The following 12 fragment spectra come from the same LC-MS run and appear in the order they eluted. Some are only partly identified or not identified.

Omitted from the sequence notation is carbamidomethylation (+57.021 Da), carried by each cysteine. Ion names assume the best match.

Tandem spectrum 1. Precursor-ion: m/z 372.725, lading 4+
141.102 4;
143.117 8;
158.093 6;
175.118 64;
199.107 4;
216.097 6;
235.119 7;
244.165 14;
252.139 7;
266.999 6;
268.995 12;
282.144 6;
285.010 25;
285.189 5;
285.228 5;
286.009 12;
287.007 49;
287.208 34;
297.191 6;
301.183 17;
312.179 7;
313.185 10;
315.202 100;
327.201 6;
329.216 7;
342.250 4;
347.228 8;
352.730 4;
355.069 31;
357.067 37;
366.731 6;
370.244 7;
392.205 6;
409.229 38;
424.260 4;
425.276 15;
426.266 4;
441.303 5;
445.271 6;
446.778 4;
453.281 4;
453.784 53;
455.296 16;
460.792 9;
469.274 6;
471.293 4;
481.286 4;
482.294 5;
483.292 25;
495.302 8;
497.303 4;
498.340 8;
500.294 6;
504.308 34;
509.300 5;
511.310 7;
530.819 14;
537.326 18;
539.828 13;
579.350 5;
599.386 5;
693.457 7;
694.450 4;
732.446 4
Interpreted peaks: 175.118 y1; 469.274 b5; 530.819 b10(2+); 158.093 y1-NH3; 282.144 b3-NH3
Top candidate: IQGLGHRAARRPR (90%)
Cleavages seen: 3 of 12 | Organism: Mus musculus | Precursor neutral mass: 1486.871 Da

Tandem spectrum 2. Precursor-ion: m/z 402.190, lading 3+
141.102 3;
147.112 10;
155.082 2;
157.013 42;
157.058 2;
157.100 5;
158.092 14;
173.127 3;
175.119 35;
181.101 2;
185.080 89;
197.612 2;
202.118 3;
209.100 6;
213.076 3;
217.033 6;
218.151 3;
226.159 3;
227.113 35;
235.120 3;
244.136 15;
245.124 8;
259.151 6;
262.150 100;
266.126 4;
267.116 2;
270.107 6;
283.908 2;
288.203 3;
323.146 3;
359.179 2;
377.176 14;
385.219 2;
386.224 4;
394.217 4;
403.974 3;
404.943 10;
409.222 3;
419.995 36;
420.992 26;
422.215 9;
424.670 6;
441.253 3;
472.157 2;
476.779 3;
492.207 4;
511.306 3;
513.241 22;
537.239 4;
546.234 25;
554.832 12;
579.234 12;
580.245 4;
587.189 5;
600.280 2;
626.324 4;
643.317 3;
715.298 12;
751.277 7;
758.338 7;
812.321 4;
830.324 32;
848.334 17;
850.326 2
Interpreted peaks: 175.119 y1; 262.150 y2; 377.176 y3; 492.207 y4; 579.234 y5; 751.277 y7; 848.334 y8; 424.670 y8(2+); 546.234 y10(2+); 626.324 b6; 158.092 y1-NH3; 244.136 y2-H2O; 245.124 y2-NH3; 830.324 y8-H2O; 537.239 y10-H2O(2+); 173.127 a2; 155.082 int PG; 270.107 int PGD; 587.189 int PGDSDD
Top candidate: ISRPGDSDDSR (99%)
Cleavages seen: 8 of 10 | Organism: Mus musculus | Precursor neutral mass: 1203.548 Da

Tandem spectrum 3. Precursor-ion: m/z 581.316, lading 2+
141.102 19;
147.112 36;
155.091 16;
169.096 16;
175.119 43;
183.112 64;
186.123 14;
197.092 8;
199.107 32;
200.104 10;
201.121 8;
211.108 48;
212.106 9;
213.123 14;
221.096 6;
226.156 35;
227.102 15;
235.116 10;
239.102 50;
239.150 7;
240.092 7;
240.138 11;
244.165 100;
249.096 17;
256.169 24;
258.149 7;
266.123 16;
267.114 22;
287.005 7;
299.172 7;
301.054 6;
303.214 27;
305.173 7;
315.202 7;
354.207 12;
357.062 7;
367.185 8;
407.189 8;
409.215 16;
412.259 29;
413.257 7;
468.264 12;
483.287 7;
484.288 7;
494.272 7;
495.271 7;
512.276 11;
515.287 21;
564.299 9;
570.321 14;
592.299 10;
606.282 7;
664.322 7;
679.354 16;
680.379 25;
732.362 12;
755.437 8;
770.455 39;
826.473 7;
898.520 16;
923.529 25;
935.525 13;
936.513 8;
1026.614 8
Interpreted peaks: 147.112 y1; 303.214 y2; 200.104 b2; 412.259 b4; 483.287 b5; 367.185 y6-NH3(2+)
Top candidate: QAIVAMMNRK (60%)
Precursor neutral mass: 1160.617 Da

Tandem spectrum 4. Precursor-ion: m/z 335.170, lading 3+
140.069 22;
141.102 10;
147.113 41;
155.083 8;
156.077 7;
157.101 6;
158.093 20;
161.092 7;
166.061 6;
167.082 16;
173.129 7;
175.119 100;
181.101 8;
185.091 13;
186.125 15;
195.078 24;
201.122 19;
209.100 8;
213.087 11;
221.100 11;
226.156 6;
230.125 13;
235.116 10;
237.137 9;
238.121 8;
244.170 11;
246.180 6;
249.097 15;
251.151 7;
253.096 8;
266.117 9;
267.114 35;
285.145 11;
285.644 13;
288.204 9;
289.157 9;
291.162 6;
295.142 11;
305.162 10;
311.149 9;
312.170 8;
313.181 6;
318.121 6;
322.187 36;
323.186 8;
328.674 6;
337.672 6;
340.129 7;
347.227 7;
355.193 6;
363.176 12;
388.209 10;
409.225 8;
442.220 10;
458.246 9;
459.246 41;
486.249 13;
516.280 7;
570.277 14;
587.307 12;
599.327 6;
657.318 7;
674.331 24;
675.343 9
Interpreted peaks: 175.119 y1; 322.187 y2; 459.246 y3; 230.125 y3(2+); 587.307 y4; 674.331 y5; 337.672 y5(2+); 158.093 y1-NH3; 305.162 y2-NH3; 442.220 y3-NH3; 570.277 y4-NH3; 285.644 y4-NH3(2+); 657.318 y5-NH3; 201.122 a2
Top candidate: VETSQHFR (99%)
Cleavages seen: 5 of 7 | Organism: Mus musculus | Precursor neutral mass: 1002.488 Da

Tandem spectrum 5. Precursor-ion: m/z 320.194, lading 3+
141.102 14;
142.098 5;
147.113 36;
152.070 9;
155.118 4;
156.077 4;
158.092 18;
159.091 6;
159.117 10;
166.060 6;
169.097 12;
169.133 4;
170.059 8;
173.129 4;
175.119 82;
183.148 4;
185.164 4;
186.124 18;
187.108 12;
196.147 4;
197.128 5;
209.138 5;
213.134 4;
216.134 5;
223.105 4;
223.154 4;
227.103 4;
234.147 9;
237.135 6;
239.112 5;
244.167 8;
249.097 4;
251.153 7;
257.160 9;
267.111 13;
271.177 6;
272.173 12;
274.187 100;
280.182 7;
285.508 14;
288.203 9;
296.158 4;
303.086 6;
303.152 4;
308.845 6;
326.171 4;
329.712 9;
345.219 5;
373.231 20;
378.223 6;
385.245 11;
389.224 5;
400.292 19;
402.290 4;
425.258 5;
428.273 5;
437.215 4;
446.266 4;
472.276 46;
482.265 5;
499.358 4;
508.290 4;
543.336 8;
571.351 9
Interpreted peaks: 175.119 y1; 274.187 y2; 446.266 y4; 158.092 y1-NH3; 257.160 y2-NH3
Top candidate: IAVGTAATVR (85%)
Cleavages seen: 3 of 9 | Organism: Mus musculus | Precursor neutral mass: 957.560 Da

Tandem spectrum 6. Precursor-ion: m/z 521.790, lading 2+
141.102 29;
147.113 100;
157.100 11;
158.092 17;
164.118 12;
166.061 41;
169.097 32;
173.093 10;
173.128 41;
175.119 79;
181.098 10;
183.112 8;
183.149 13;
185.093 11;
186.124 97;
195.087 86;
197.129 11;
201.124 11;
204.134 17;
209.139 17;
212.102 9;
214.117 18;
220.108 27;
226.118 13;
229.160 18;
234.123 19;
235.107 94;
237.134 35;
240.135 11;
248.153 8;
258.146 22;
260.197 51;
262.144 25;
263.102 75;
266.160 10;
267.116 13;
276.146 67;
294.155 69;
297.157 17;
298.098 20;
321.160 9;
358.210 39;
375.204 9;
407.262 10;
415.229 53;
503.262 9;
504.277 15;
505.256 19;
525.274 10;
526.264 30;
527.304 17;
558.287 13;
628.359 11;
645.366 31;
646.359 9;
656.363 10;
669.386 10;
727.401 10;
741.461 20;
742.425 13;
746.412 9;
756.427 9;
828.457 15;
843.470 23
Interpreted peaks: 147.113 y1; 204.134 y2; 358.210 y4; 415.229 y5; 656.363 y7; 727.401 y8; 828.457 y9; 214.117 b2; 526.264 y6-NH3; 297.157 b3-H2O; 186.124 a2; 212.102 int GPG
Top candidate: NVTAIQGPGGK picked at isotope +1 (90%)
Cleavages seen: 7 of 10 | Precursor neutral mass: 1041.565 Da (M+1 peak)

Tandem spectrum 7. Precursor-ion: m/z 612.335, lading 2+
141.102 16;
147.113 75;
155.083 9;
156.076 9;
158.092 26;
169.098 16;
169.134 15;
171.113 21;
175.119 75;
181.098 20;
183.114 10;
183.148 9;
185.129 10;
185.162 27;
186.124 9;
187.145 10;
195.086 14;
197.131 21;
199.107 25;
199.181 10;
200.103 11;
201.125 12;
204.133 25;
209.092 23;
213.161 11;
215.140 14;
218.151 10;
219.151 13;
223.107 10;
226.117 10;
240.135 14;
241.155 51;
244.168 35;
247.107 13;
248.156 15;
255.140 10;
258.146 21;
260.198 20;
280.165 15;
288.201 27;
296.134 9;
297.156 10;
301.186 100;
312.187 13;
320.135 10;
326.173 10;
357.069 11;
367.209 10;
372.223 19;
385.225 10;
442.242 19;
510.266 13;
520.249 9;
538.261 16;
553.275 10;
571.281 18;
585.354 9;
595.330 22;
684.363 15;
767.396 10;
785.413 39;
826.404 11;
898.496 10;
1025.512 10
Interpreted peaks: 147.113 y1; 248.156 y2; 385.225 y3; 442.242 y4; 571.281 y5; 684.363 y6; 785.413 y7; 898.496 y8; 326.173 b3; 367.209 y3-H2O; 553.275 y5-H2O; 767.396 y7-H2O; 209.092 b2-H2O; 199.107 a2; 296.134 int GHT
Top candidate: EPVITLEGHTK (99%)
Cleavages seen: 8 of 10 | Organism: Mus musculus | Precursor neutral mass: 1222.655 Da

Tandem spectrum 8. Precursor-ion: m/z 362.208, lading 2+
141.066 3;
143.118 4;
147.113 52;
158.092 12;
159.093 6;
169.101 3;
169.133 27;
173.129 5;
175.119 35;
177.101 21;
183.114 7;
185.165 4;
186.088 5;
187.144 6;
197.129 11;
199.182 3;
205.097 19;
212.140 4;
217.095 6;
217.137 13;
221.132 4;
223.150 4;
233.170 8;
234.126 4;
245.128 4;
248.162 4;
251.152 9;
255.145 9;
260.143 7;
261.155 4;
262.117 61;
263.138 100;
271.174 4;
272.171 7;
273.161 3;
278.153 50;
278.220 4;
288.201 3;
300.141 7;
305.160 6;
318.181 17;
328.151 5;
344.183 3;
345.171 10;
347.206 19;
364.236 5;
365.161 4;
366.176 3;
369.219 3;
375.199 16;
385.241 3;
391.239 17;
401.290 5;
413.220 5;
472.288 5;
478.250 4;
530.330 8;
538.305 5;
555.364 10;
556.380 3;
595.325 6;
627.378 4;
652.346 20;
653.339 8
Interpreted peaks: none
Top candidate: no confident match
Precursor neutral mass: 722.401 Da

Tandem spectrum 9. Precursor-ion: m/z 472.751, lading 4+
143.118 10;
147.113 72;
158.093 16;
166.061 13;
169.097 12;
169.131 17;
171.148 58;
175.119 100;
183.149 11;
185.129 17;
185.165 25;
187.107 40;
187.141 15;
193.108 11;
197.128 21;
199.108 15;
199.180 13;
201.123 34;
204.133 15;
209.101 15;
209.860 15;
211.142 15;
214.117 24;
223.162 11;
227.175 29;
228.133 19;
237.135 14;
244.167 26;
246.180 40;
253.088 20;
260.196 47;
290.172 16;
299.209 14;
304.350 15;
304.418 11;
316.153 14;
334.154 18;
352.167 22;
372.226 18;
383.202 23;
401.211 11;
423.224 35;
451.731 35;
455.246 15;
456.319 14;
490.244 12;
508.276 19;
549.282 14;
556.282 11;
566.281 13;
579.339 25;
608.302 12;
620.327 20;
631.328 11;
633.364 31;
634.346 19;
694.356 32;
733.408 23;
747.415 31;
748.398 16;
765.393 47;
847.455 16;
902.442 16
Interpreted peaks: 175.119 y1; 508.276 y3; 694.356 y4; 765.393 y5; 383.202 y5(2+); 902.442 y6; 451.731 y6(2+); 227.175 b2; 158.093 y1-NH3; 199.180 a2
Top candidate: IITVM(+15.99)GARQHAWFWR (90%)
Cleavages seen: 6 of 14 | Organism: Mus musculus | Precursor neutral mass: 1886.975 Da

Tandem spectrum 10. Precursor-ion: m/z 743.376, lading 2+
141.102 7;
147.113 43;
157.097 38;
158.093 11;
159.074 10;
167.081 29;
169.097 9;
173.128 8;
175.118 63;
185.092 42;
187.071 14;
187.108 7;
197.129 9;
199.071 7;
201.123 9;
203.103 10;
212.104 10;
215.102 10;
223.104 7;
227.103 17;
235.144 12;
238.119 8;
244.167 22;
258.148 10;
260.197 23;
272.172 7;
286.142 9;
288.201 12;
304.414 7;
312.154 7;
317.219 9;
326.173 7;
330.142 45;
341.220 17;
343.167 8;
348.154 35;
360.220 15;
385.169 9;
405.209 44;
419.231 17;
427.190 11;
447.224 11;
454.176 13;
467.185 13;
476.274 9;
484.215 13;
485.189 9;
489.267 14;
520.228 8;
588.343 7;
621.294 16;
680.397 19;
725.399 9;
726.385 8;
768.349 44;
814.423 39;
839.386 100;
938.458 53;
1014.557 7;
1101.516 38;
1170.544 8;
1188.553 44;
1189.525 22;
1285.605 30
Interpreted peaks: 147.113 y1; 360.220 y4; 489.267 y5; 588.343 y6; 814.423 y8; 1014.557 y10; 187.071 b2; 286.142 b3; 159.074 a2; 258.148 a3
Top candidate: ADVDASLPEVEGGVK (90%)
Cleavages seen: 8 of 14 | Organism: Mus musculus | Precursor neutral mass: 1484.737 Da

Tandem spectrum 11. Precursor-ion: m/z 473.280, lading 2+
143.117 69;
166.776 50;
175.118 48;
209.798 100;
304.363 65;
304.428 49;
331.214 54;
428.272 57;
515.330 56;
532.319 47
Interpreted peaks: 175.118 y1; 428.272 b3
Top candidate: LWKITER (70%)
Precursor neutral mass: 944.545 Da

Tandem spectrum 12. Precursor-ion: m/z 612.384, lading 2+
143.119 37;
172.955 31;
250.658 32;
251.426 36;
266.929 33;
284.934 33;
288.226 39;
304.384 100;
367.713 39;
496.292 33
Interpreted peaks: 496.292 b4
Top candidate: WVIPALKQIR (60%)
Precursor neutral mass: 1222.753 Da

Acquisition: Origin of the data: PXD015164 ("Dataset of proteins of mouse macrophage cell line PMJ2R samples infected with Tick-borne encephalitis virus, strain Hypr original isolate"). Organisms in this study: Mus musculus and Tick-borne encephalitis virus. Label-free shotgun proteomics of the mouse macrophage cell line PMJ2R infected with tick-borne encephalitis virus strain Hypr, compared with uninfected control cells. Cells were harvested at 2 and 6 days post infection to compare early and late stages of infection with their time-matched controls. The sample: strain: PMJ2R macrophage cell line; material: cells; treatment: uninfected control; time: 2 days post infection; medium: RPMI 1640 with 10% fetal bovine serum. Proteolysis was carried out with trypsin. Tandem mass spectra were obtained on Q Exactive.